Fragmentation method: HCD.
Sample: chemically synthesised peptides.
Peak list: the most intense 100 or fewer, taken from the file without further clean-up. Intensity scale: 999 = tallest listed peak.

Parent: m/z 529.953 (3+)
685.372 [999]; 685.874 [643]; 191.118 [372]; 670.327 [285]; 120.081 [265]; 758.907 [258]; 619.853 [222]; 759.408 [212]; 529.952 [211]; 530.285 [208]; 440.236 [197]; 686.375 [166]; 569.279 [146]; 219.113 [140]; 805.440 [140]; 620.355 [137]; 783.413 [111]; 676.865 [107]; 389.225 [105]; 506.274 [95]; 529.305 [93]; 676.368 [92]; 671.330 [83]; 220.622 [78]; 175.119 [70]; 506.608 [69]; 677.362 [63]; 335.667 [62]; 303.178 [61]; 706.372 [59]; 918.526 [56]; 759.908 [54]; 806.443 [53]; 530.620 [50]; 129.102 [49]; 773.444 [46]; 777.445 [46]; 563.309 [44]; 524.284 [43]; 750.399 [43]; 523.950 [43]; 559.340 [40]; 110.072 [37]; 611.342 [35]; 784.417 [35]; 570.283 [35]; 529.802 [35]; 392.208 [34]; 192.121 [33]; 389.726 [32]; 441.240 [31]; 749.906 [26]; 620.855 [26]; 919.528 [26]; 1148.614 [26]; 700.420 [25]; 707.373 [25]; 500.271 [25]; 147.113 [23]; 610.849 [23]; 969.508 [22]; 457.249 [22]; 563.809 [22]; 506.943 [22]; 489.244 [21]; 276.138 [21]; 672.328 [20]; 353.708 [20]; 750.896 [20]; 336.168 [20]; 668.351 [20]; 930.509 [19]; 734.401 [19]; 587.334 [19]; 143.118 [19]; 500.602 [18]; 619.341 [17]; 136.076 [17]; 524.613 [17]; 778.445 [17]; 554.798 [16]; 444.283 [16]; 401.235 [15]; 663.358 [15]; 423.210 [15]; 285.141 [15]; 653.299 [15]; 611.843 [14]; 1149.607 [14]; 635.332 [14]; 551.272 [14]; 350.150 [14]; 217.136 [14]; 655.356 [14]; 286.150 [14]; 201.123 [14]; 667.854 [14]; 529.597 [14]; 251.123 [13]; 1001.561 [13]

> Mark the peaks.
y1: 175.119
y2: 303.178
y3: 440.236
y3²⁺: 220.622
y4: 569.279
y4²⁺: 285.141
y5: 670.327
y5²⁺: 335.667
y6: 783.413
y6²⁺: 392.208
y8: 969.508
y9²⁺: 563.309
y10²⁺: 619.853
y11²⁺: 685.372
y11³⁺: 457.249
y12²⁺: 758.907
y12³⁺: 506.274
b2: 219.113
b3: 350.150
b5: 619.341
b6: 706.372
b7: 805.440
b8: 918.526
b10: 1148.614
y2-NH3: 286.150
y3-NH3: 423.210
y4-H2O: 551.272
y4-H2O²⁺: 276.138
y5-NH3: 653.299
y9-NH3²⁺: 554.798
y10-H2O²⁺: 610.849
y10-NH3²⁺: 611.342
y11-H2O²⁺: 676.368
y11-NH3²⁺: 676.865
y12-H2O²⁺: 749.906
y12-NH3²⁺: 750.399
b9-H2O: 1001.561
a2: 191.118
a7: 777.445
precursor-H2O³⁺: 523.950
precursor³⁺: 529.952
internal-MLR: 401.235
H immonium: 110.072
F immonium: 120.081
a2 13C: 192.121
y5²⁺ 13C: 336.168
y3 13C: 441.240
y12³⁺ 13C: 506.608
y12³⁺ 13C2: 506.943
precursor-H2O³⁺ 13C: 524.284
precursor-H2O³⁺ 13C2: 524.613
precursor³⁺ 13C: 530.285
precursor³⁺ 13C2: 530.620
y9²⁺ 13C: 563.809
y4 13C: 570.283
y10-NH3²⁺ 13C: 611.843
y10²⁺ 13C: 620.355
y10²⁺ 13C2: 620.855
y5 13C: 671.330
y5 13C2: 672.328
y11-NH3²⁺ 13C: 677.362
y11²⁺ 13C: 685.874
y11²⁺ 13C2: 686.375
b6 13C: 707.373
y12-NH3²⁺ 13C: 750.896
y12²⁺ 13C: 759.408
y12²⁺ 13C2: 759.908
a7 13C: 778.445
y6 13C: 784.417
b7 13C: 806.443
b8 13C: 919.528
b10 13C: 1149.607

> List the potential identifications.
AFMLRSVLTEHQR
Confidence: 99%